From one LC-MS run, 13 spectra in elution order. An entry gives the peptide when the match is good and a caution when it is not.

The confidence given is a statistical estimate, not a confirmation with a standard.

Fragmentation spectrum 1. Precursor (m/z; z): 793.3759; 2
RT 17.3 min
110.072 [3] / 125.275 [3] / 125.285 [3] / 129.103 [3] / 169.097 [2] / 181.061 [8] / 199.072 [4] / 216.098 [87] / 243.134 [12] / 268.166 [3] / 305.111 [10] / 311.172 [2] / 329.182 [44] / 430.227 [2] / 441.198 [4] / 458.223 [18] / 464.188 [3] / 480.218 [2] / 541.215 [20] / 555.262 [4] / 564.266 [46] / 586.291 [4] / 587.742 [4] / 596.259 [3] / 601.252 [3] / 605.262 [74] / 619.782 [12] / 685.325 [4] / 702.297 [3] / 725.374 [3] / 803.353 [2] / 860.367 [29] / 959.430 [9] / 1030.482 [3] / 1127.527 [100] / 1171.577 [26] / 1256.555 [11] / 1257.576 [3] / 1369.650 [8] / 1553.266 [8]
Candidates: {"SQLEPAVGTTHC(+57.02)ER picked at isotope +1": "99%"}
Calculated mass: 1583.7362 Da
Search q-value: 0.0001
Source protein: Chitin-binding type-2 domain-containing protein (PSYICH_LOCUS14834, A0A9P0GFN5)
Fragment assignments: 464.188 is y3 | 601.252 is y4 | 702.297 is y5 | 803.353 is y6 | 860.367 is y7 | 959.430 is y8 | 480.218 is y8++ | 1030.482 is y9 | 1127.527 is y10 | 564.266 is y10++ | 1256.555 is y11 | 1369.650 is y12 | 685.325 is y12++ | 216.098 is b2 | 329.182 is b3 | 458.223 is b4 | 725.374 is b7 | 555.262 is y10-H2O++ | 619.782 is y11-H2O++ | 199.072 is b2-NH3 | 311.172 is b3-H2O | 441.198 is b4-NH3 | 430.227 is a4 | 169.097 is int. PA | 243.134 is int. LE | 268.166 is int. PAV | 110.072 is H immonium

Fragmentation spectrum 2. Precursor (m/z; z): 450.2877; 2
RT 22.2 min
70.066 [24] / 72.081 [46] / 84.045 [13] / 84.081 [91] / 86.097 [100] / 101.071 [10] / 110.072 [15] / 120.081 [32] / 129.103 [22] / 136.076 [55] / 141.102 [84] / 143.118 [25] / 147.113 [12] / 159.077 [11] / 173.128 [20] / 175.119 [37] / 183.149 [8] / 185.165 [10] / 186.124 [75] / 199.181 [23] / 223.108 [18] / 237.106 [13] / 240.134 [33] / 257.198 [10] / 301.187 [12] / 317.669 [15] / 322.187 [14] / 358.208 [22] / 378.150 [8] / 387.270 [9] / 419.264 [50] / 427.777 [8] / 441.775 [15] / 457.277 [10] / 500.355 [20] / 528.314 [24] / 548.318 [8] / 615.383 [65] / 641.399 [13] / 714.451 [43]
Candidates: {"(+57.02)-KVDIVLR": "65%", "K(+57.02)VDIVLR": "25%"}
Source protein: Uncharacterized protein (PSYICH_LOCUS1754, A0A9P0CJC7)
Fragment assignments under the best match: 175.119 is y1 | 387.270 is y3 | 500.355 is y4 | 615.383 is y5 | 714.451 is y6 | 186.124 is b1 | 257.198 is a2 | 441.775 is prec-NH3++ | 72.081 is V immonium | 84.081 is K-NH3 immonium | 86.097 is L/I immonium

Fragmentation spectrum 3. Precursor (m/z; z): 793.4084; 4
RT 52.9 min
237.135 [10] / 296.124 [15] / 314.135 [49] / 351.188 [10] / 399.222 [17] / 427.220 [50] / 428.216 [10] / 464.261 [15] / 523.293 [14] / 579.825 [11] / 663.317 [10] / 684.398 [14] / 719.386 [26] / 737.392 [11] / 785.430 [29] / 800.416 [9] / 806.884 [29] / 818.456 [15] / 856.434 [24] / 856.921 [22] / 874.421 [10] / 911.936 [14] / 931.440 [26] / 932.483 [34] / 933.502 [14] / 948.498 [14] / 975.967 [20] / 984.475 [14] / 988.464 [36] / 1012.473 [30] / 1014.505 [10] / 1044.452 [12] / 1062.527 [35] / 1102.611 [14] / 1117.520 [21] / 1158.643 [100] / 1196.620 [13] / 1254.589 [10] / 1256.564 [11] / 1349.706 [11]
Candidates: {"HLVNPTGVNIGVQQVGSTLHWGPNPNYNR picked at isotope +2": "98%"}
Calculated mass: 3167.6013 Da
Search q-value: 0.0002
Source protein: GH16 domain-containing protein (PSYICH_LOCUS6315, A0A9P0CW18)
Fragment assignments: 663.317 is y5 | 874.421 is y7 | 931.440 is y8 | 1117.520 is y9 | 1254.589 is y10 | 806.884 is y14++ | 856.434 is y15++ | 984.475 is y17++ | 1062.527 is y19++ | 464.261 is b4 | 719.386 is b7 | 818.456 is b8 | 932.483 is b9 | 523.293 is b10++ | 1102.611 is b11 | 1196.620 is b23++ | 911.936 is y16-NH3++ | 975.967 is y17-NH3++ | 351.188 is b7-H2O++

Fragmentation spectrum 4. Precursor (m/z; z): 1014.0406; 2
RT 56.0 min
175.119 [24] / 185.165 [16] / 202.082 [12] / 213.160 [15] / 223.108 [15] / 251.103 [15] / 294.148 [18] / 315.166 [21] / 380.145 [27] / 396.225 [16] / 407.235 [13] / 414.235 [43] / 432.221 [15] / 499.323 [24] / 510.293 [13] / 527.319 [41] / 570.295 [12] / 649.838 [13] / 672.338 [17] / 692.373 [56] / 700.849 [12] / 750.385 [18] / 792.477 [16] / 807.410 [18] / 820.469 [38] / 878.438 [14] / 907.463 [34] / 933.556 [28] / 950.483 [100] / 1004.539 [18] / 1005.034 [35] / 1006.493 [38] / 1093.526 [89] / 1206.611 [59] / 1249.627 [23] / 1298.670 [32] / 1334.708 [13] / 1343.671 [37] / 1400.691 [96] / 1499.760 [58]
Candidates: {"LVSNIVGHLSGAADFIQER picked at isotope +1": "99%"}
Calculated mass: 2025.0643 Da
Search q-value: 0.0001
Source protein: Catalase (PSYICH_LOCUS2330, A0A9P0CCJ7)
Fragment assignments: 175.119 is y1 | 432.221 is y3 | 692.373 is y5 | 878.438 is y7 | 1006.493 is y9 | 1093.526 is y10 | 1206.611 is y11 | 1343.671 is y12 | 672.338 is y12++ | 1400.691 is y13 | 700.849 is y13++ | 1499.760 is y14 | 750.385 is y14++ | 907.463 is y17++ | 213.160 is b2 | 414.235 is b4 | 527.319 is b5 | 820.469 is b8 | 933.556 is b9 | 1334.708 is b14 | 396.225 is b4-H2O | 510.293 is b5-NH3 | 185.165 is a2 | 499.323 is a5 | 792.477 is a8 | 1004.539 is prec-H2O++ | 1005.034 is prec-NH3++ | 202.082 is int. SN | 315.166 is int. SNI

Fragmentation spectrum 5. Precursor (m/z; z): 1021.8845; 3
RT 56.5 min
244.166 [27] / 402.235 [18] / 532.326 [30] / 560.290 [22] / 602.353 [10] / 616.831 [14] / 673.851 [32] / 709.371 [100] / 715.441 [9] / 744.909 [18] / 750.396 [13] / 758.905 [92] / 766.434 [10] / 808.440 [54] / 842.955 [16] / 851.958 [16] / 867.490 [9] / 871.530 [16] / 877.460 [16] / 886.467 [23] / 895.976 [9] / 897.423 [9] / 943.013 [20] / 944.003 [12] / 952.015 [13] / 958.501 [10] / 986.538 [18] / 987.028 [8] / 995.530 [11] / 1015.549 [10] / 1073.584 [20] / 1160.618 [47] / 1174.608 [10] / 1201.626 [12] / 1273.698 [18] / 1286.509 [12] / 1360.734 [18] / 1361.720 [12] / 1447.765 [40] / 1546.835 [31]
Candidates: {"RYVLPHTHDLNAVVSSLSSDGVLTVSAPK picked at isotope +1": "99%"}
Calculated mass: 3061.6196 Da
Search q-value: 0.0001
Source protein: SHSP domain-containing protein (PSYICH_LOCUS8704, A0A9P0GCU5)
Fragment assignments: 244.166 is y2 | 402.235 is y4 | 602.353 is y6 | 715.441 is y7 | 871.530 is y9 | 1073.584 is y11 | 1160.618 is y12 | 1273.698 is y13 | 1360.734 is y14 | 1447.765 is y15 | 1546.835 is y16 | 532.326 is b4 | 766.434 is b6 | 867.490 is b7 | 560.290 is b9++ | 616.831 is b10++ | 673.851 is b11++ | 709.371 is b12++ | 758.905 is b13++ | 808.440 is b14++ | 851.958 is b15++ | 952.015 is b17++ | 995.530 is b18++ | 1174.608 is b22++ | 750.396 is b13-NH3++ | 842.955 is b15-H2O++ | 886.467 is b16-H2O++ | 943.013 is b17-H2O++ | 1015.549 is prec-H2O+++

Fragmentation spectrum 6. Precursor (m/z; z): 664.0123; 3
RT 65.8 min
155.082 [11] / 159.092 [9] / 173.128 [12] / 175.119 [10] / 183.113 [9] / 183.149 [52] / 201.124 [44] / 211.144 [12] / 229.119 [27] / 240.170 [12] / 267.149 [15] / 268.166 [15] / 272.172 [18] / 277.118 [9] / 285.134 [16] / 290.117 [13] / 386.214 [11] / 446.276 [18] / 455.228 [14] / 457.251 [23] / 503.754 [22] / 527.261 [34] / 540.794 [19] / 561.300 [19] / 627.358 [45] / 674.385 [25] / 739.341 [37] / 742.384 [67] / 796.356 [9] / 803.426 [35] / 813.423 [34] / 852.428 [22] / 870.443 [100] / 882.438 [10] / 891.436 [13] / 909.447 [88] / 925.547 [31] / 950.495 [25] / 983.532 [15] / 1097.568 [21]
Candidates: {"HFELPDLGPIGAN(+0.98)GLANPR picked at isotope +1": "90%"}
Calculated mass: 1988.0116 Da
Source protein: Homogentisate 1,2-dioxygenase (PSYICH_LOCUS9825, A0A9P0D0Z8)
Fragment assignments: 175.119 is y1 | 272.172 is y2 | 386.214 is y3 | 457.251 is y4 | 627.358 is y6 | 742.384 is y7 | 813.423 is y8 | 870.443 is y9 | 983.532 is y10 | 540.794 is y11++ | 285.134 is b2 | 527.261 is b4 | 739.341 is b6 | 852.428 is b7 | 909.447 is b8 | 455.228 is b8++ | 503.754 is b9++ | 891.436 is b8-H2O | 155.082 is int. GP | 183.149 is int. LP-CO | 201.124 is int. DL-CO | 211.144 is int. LP | 229.119 is int. DL | 268.166 is int. LGP | 277.118 is int. FE

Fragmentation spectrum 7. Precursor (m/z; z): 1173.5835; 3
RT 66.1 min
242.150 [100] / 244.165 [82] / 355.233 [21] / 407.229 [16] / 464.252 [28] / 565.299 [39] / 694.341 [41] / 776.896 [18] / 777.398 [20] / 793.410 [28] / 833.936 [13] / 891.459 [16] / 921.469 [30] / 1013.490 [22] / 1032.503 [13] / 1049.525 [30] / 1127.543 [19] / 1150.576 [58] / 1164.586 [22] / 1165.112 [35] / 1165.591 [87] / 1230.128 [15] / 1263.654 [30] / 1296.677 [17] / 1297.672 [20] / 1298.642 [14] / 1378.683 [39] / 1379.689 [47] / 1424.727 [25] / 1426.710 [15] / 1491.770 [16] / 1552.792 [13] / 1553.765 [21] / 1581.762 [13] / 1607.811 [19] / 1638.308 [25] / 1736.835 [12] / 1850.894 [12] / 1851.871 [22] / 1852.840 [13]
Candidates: {"LQLGSLYQHQQQQLDEDLDLTQQVETGYPK picked at isotope +3": "65%", "LQLGSLYQHQQQQ(+0.98)LDEDLDLTQQVETGYPK picked at isotope +2": "30%"}
Source protein: Uncharacterized protein (PSYICH_LOCUS3281, A0A9P0CEZ3)
Fragment assignments under the best match: 244.165 is y2 | 407.229 is y3 | 464.252 is y4 | 565.299 is y5 | 694.341 is y6 | 793.410 is y7 | 921.469 is y8 | 1049.525 is y9 | 1150.576 is y10 | 1263.654 is y11 | 1378.683 is y12 | 1491.770 is y13 | 242.150 is b2 | 355.233 is b3 | 1296.677 is b11 | 1424.727 is b12 | 1552.792 is b13 | 776.896 is b13++ | 1032.503 is y9-NH3 | 777.398 is b13++ 13C | 1297.672 is b11 13C | 1379.689 is y12 13C

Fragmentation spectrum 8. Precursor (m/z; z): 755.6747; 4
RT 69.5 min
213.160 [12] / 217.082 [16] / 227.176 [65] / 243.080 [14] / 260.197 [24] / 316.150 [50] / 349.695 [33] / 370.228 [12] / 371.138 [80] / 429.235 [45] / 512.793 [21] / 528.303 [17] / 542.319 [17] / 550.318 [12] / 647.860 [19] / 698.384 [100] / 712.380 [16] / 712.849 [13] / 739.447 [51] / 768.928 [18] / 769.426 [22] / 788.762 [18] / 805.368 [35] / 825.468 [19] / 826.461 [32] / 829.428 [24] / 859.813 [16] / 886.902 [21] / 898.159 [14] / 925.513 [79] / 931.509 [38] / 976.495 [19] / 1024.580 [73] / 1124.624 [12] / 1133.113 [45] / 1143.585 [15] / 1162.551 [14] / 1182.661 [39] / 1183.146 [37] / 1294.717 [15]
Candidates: {"LLTDVLVSEGDKVILEGNVVGEPRPEIK picked at isotope +1": "90%"}
Calculated mass: 3017.6649 Da
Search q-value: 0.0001
Source protein: Ig-like domain-containing protein (PSYICH_LOCUS13317, A0A9P0D3B4)
Fragment assignments: 260.197 is y2 | 739.447 is y6 | 370.228 is y6++ | 925.513 is y8 | 1024.580 is y9 | 512.793 is y9++ | 1294.717 is y12 | 647.860 is y12++ | 712.380 is y13++ | 768.928 is y14++ | 825.468 is y15++ | 1133.113 is y21++ | 788.762 is y22+++ | 826.461 is y23+++ | 931.509 is y26+++ | 227.176 is b2 | 542.319 is b5 | 213.160 is int. VL | 217.082 is int. TD | 316.150 is int. TDV | 429.235 is int. LTDV | 769.426 is y14++ 13C

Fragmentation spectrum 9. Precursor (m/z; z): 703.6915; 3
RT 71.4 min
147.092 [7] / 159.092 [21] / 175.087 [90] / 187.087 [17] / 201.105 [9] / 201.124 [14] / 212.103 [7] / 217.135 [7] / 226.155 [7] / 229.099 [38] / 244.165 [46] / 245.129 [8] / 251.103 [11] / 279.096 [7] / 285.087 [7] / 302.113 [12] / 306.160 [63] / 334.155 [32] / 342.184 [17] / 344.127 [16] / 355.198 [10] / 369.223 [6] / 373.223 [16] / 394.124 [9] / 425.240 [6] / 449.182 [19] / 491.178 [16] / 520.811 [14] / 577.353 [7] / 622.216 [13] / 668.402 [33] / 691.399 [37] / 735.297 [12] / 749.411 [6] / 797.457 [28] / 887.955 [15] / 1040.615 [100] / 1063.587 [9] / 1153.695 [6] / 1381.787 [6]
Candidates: {"FWDYDPMIPFKPVVEPK picked at isotope +1": "90%"}
Calculated mass: 2107.0489 Da
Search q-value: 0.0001
Source protein: Carboxylic ester hydrolase (PSYICH_LOCUS3523, A0A9P0CM68)
Fragment assignments: 244.165 is y2 | 668.402 is y6 | 1040.615 is y9 | 520.811 is y9++ | 1153.695 is y10 | 577.353 is y10++ | 1381.787 is y12 | 691.399 is y12++ | 887.955 is y15++ | 334.155 is b2 | 449.182 is b3 | 226.155 is y2-H2O | 355.198 is y3-H2O | 306.160 is a2 | 201.105 is int. PM-CO | 217.135 is int. PF-CO | 229.099 is int. PM | 245.129 is int. PF | 251.103 is int. DY-CO | 279.096 is int. DY | 302.113 is int. WD | 342.184 is int. PMI | 344.127 is int. DPM | 373.223 is int. PFK | 394.124 is int. DYD | 425.240 is int. PVVE | 491.178 is int. DYDP | 159.092 is W immonium

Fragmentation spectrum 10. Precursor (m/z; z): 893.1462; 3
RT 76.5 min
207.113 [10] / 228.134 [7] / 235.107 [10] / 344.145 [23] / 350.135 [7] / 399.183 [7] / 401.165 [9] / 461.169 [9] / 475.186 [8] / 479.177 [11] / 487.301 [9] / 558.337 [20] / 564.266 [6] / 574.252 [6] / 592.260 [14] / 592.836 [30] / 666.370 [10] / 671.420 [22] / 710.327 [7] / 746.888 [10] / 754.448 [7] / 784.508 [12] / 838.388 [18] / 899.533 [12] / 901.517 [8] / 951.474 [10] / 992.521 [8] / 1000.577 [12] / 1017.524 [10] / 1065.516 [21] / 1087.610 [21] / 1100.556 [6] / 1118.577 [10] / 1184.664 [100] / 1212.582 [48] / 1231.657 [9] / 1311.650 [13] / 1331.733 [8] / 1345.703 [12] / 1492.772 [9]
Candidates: {"YADEIKPSITLNFPSTDILAQAIR picked at isotope +1": "99%"}
Calculated mass: 2675.4170 Da
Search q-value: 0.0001
Source protein: Amino acid transporter transmembrane domain-containing protein (PSYICH_LOCUS2572, A0A9P0G3U7)
Fragment assignments: 487.301 is y4 | 558.337 is y5 | 671.420 is y6 | 784.508 is y7 | 899.533 is y8 | 1000.577 is y9 | 1087.610 is y10 | 1184.664 is y11 | 592.836 is y11++ | 1331.733 is y12 | 666.370 is y12++ | 235.107 is b2 | 350.135 is b3 | 479.177 is b4 | 592.260 is b5 | 1017.524 is b9 | 1118.577 is b10 | 1231.657 is b11 | 1345.703 is b12 | 1492.772 is b13 | 746.888 is b13++ | 461.169 is b4-H2O | 574.252 is b5-H2O | 1100.556 is b10-H2O | 207.113 is a2 | 564.266 is a5 | 228.134 is int. LN | 401.165 is int. PSTD

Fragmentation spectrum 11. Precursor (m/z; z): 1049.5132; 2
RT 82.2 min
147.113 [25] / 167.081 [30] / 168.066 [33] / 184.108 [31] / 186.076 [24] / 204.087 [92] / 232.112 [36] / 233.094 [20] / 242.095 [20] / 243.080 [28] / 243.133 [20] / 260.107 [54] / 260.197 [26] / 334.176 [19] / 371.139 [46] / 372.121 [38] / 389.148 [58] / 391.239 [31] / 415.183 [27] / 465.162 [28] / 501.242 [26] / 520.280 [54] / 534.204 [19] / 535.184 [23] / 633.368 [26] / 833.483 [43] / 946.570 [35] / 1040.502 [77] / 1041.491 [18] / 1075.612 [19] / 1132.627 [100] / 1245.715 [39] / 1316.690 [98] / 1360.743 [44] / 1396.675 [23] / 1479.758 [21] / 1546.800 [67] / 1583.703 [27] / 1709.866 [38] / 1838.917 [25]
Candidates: {"QMQ(+0.98)YGEDLGELSLIEMLK": "95%", "Q(+0.98)MQYGEDLGELSLIEMLK": "5%"}
Calculated mass: 2097.0010 Da
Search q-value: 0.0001
Source protein: Uncharacterized protein (PSYICH_LOCUS2143, A0A9P0CI49)
Fragment assignments under the best match: 147.113 is y1 | 260.197 is y2 | 391.239 is y3 | 520.280 is y4 | 633.368 is y5 | 833.483 is y7 | 946.570 is y8 | 1075.612 is y9 | 1132.627 is y10 | 1245.715 is y11 | 1360.743 is y12 | 1546.800 is y14 | 1709.866 is y15 | 1838.917 is y16 | 260.107 is b2 | 389.148 is b3 | 242.095 is b2-H2O | 243.080 is b2-NH3 | 371.139 is b3-H2O | 372.121 is b3-NH3 | 534.204 is b4-H2O | 535.184 is b4-NH3 | 232.112 is a2 | 1040.502 is prec-H2O++ | 243.133 is int. EL | 415.183 is int. GEDL | 465.162 is int. YGED

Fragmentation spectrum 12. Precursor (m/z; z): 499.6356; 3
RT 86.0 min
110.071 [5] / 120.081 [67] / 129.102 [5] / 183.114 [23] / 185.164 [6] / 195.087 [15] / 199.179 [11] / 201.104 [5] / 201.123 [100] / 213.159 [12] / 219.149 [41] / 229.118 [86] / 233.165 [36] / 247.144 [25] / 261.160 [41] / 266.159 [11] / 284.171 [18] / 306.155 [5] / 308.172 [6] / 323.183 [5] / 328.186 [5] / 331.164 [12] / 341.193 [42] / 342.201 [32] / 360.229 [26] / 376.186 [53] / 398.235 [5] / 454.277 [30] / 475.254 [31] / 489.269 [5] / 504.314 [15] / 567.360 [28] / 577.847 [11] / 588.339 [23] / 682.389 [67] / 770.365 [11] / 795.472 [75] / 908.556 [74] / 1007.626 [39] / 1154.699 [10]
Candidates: {"IDLFVLLDLIGHK picked at isotope +1": "99%"}
Calculated mass: 1494.8810 Da
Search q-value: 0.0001
Source protein: Glutaminyl-peptide cyclotransferase (PSYICH_LOCUS7866, A0A9P0GEV3)
Fragment assignments: 284.171 is y2 | 341.193 is y3 | 454.277 is y4 | 567.360 is y5 | 682.389 is y6 | 795.472 is y7 | 398.235 is y7++ | 908.556 is y8 | 1007.626 is y9 | 504.314 is y9++ | 1154.699 is y10 | 577.847 is y10++ | 229.118 is b2 | 342.201 is b3 | 489.269 is b4 | 588.339 is b5 | 129.102 is y1-H2O | 266.159 is y2-H2O | 323.183 is y3-H2O | 201.123 is a2 | 185.164 is int. VL-CO | 195.087 is int. GH | 213.159 is int. VL | 219.149 is int. FV-CO | 233.165 is int. LF-CO | 247.144 is int. FV | 261.160 is int. LF | 308.172 is int. IGH | 360.229 is int. LFV | 376.186 is int. DLF | 475.254 is int. DLFV | 110.071 is H immonium | 120.081 is F immonium

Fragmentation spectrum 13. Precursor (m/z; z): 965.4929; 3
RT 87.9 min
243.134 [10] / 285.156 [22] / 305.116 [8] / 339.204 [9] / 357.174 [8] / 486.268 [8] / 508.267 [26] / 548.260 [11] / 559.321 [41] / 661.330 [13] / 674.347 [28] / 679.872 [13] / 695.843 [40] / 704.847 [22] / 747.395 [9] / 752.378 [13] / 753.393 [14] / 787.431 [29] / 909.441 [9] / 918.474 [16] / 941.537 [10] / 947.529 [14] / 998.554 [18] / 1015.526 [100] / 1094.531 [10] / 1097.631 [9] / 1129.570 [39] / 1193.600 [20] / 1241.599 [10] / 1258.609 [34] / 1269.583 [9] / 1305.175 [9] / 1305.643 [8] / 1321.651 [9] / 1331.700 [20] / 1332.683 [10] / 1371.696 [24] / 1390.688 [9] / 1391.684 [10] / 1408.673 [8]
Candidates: {"LGNPDEFAHLVQSIIENPMLN(+0.98)GEVVR picked at isotope +2": "80%"}
Fragment assignments: 559.321 is y5 | 674.347 is y6 | 787.431 is y7 | 918.474 is y8 | 1015.526 is y9 | 508.267 is y9++ | 1129.570 is y10 | 1258.609 is y11 | 1371.696 is y12 | 285.156 is b3 | 1094.531 is b10 | 1193.600 is b11 | 1321.651 is b12 | 661.330 is b12++ | 704.847 is b13++ | 1390.688 is b13-H2O | 695.843 is b13-H2O++ | 752.378 is b14-H2O++ | 243.134 is int. IE | 357.174 is int. IEN | 1391.684 is b13-H2O 13C

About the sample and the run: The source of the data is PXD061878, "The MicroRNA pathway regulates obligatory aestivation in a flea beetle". The sample under study is from Psylliodes chrysocephalus. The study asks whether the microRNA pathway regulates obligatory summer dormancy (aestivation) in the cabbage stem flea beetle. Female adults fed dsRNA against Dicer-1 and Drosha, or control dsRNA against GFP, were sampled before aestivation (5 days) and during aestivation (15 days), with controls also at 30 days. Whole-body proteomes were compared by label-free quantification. Protein cleavage by trypsin. Note that the data were acquired on Q Exactive with HCD fragmentation.